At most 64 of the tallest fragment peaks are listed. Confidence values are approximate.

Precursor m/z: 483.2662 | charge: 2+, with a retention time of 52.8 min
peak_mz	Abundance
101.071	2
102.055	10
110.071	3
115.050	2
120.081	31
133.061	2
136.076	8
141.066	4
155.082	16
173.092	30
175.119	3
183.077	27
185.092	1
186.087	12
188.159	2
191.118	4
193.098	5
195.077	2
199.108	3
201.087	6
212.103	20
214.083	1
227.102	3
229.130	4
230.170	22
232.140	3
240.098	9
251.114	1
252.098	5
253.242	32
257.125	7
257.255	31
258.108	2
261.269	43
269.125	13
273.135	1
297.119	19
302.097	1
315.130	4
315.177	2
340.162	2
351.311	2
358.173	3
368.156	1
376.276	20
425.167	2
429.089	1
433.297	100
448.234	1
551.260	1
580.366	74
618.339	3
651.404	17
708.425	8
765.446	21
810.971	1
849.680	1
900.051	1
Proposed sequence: EAGGAFGK[TMT6plex]
Est. probability: 99%
Alternatives: none in contention
Chemical formula: C40[13C]4H69N10[15N]O13; Precursor error: -0.2 ppm; Bond coverage: 6 of 7; Observed mass: 964.518 Da; Residues the ladder does not order: E1-A2
Fragment ions: 376.276 y1+, 433.297 y2+, 580.366 y3+, 651.404 y4+, 708.425 y5+, 765.446 y6+, 201.087 b2+, 258.108 b3+, 315.130 b4+, 183.077 b2-H2O+, 240.098 b3-H2O+, 297.119 b4-H2O+, 368.156 b5-H2O+, 102.055 a1+, 173.092 a2+, 115.050 internal-GG, 186.087 internal-AGG, 257.125 internal-AGGA, 120.081 imm. F, 230.170 whole tag

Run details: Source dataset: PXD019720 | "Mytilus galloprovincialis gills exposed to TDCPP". organism=Mytilus galloprovincialis. Experimental condition: run type: fraction series; material: gills; mixed conditions: control, solvent control (acetone) and TDCPP 10 µg/L at 7 and 28 days; extract: high pH reversed-phase peptide fraction; fraction: fraction 2. Proteolysis was carried out with trypsin. Source instrument: LTQ Orbitrap Elite.